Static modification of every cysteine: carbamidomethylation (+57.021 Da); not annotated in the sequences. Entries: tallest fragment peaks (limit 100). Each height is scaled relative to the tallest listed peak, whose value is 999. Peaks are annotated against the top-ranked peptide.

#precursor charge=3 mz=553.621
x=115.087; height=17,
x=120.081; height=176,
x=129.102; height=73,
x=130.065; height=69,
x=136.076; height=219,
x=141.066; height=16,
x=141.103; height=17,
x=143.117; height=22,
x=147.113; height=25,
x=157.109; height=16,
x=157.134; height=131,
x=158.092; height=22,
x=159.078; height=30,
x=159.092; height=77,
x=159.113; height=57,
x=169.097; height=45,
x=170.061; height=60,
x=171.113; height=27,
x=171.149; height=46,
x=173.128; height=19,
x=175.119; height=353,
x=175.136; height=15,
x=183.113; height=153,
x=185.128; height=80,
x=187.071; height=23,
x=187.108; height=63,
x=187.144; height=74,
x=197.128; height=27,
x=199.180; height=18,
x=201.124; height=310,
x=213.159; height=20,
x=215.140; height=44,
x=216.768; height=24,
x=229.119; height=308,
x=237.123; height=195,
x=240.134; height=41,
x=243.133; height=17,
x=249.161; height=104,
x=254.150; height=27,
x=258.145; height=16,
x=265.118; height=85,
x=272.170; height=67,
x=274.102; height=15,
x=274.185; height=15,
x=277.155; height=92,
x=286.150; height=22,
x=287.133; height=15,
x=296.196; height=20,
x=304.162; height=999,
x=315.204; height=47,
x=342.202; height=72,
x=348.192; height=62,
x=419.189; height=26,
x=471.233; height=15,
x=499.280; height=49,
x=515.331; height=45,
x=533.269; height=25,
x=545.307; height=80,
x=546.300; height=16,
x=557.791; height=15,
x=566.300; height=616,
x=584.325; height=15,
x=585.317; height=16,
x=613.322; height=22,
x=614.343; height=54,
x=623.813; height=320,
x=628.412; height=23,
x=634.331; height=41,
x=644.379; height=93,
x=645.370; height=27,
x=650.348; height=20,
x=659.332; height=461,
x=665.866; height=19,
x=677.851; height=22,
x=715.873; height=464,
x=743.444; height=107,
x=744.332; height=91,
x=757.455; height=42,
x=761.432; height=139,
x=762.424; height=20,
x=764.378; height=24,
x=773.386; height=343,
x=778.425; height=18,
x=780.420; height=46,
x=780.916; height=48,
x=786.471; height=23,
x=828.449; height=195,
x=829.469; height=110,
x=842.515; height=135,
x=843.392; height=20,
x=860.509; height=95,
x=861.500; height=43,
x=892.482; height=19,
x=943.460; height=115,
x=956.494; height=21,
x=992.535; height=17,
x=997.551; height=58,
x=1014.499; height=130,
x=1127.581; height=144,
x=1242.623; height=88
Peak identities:
304.162	y(2)+
566.300	y(9)++
715.873	y(12)++
659.332	y(11)++
175.119	y(1)+
773.386	y(13)++
623.813	y(10)++
201.124	a(2)+
229.119	b(2)+
157.134	internal-LA-CO
185.128	internal-LA
159.092	imm(W)
187.144	internal-TL-CO
342.202	b(3)+
215.140	internal-TL
159.078	internal-GT
197.128	internal-TL-H2O
419.189	y(3)+
764.378	y(13)-H2O++
187.071	internal-AD
158.092	y(1)-NH3+
286.150	y(2)-H2O+
956.494	y(7)-NH3+
213.159	internal-LV
141.066	internal-GT-H2O
157.109	y(1)-H2O+
557.791	y(9)-NH3++
287.133	y(2)-NH3+
274.102	internal-DGT
Sequences that fit: {"LDLADGTLVWRDER": "near certain"}
Modified residues: none
Share of listed intensity explained: 54%
Bonds covered: 8 of 13
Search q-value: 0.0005
Source protein: DUF1269 domain-containing protein (FRAAL0953, Q0RS46)
Organism: Frankia alni

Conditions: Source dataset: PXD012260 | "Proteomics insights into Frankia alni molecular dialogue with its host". Sample species: Frankia alni ACN14a. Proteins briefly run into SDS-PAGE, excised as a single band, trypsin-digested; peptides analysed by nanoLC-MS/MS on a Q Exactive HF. Recorded for this sample: strain: ACN14a. Cleaved with trypsin.